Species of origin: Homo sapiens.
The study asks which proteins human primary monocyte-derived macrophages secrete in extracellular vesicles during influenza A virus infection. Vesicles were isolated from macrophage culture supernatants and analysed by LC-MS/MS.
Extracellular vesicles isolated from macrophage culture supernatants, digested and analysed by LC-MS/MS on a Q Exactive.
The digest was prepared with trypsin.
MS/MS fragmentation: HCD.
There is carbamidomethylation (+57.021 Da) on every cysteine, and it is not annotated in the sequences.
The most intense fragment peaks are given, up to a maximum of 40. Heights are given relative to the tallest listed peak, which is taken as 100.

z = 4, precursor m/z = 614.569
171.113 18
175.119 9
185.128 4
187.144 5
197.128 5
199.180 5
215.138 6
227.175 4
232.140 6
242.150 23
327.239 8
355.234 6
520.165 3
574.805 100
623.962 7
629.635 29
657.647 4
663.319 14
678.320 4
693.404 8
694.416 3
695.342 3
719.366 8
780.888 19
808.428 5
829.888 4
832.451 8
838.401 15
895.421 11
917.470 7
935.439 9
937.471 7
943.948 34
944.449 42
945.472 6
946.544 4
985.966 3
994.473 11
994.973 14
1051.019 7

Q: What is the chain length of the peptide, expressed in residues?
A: It has 21 residues.

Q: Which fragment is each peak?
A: [(171.113, "b(2)"), (175.119, "y(1)"), (185.128, "int(AI)"), (187.144, "int(LT-28)"), (197.128, "int(LT-18)"), (199.180, "int(IL-28)"), (215.138, "int(LT)"), (227.175, "int(IL)"), (242.150, "b(3)"), (327.239, "a(4)"), (355.234, "b(4)"), (629.635, "y(15)^3"), (663.319, "y(16)^3"), (693.404, "y(5)"), (780.888, "y(12)^2"), (808.428, "y(6)"), (829.888, "y(13)-17^2"), (838.401, "y(13)^2"), (895.421, "y(14)^2"), (935.439, "y(15)-17^2"), (937.471, "y(7)"), (943.948, "y(15)^2"), (944.449, "y(15)^2 13C"), (985.966, "y(16)-17^2"), (994.473, "y(16)^2"), (994.973, "y(16)^2 13C"), (1051.019, "y(17)^2")]

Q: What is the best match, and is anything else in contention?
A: {"LGAILTPNDGRCHLEDNLYKR": "very high, 99%"}

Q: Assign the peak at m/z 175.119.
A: Identity of m/z 175.119: y(1) - the last residue (R), charge 1+.